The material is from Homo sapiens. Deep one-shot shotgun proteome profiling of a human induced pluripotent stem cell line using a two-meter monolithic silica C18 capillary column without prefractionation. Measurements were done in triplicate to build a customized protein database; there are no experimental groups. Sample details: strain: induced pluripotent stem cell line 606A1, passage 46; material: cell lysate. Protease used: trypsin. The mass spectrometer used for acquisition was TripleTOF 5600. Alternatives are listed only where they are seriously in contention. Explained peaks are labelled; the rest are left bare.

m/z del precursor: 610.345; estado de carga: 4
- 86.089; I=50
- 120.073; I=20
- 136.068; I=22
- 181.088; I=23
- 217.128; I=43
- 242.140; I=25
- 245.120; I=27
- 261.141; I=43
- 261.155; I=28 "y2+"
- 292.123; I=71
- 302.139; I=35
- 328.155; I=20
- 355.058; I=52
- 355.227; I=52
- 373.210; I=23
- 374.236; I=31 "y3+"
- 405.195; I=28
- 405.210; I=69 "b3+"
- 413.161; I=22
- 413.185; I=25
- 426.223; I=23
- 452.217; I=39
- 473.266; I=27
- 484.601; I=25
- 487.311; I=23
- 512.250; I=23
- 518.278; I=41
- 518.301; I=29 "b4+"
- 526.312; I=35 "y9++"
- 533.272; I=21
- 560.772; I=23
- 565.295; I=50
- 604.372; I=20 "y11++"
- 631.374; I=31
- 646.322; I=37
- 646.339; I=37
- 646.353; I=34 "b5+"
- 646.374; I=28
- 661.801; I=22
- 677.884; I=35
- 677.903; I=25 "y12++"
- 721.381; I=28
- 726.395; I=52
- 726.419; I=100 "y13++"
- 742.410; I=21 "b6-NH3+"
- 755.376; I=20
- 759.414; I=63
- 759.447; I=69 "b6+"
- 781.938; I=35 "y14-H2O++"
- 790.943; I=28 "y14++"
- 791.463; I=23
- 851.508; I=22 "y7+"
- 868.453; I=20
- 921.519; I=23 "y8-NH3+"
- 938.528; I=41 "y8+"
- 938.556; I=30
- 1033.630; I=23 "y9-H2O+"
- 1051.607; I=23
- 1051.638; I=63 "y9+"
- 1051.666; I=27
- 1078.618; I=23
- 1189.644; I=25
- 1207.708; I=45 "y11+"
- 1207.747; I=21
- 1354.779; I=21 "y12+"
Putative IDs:
1) YQLLQLVEPFGVISNHLILNK (99%)
Modifications: none | Elemental formula: C115H184N28O30 | Monoisotopic mass: 2437.3733 Da | Explained intensity: 35% | Source protein: Matrin-3 (MATR3, P43243) | Protein positions: 413-433 | Species: Homo sapiens | Measured neutral mass: 2437.351 Da | Stretches of unproven order: Y1-L3, G11-V12, N15-I18, N20-K21